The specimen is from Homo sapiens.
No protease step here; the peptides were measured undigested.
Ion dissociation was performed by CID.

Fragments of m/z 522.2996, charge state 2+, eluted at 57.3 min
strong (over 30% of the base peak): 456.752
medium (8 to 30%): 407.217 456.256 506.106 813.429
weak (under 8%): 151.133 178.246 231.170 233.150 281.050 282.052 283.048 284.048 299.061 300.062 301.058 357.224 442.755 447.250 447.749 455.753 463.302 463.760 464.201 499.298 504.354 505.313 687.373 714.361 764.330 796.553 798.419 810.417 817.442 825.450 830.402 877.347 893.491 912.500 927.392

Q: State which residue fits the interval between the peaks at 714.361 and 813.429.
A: Observed 99.068, residue mass 99.068, matched to valine (V).

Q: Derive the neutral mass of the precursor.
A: By the relation M = (m/z − 1.00728) × 2, M is 1042.585 Da.

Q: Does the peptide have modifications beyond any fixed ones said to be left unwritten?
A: Nope.

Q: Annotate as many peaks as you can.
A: 231.170 = y2; 357.224 = b3; 407.217 = b7 2+; 447.749 = b8-H2O 2+; 456.752 = b8 2+; 687.373 = y6; 714.361 = b6; 813.429 = b7; 912.500 = b8

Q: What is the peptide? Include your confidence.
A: TRVPMEVVL 99%

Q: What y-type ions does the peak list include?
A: y2 and y6.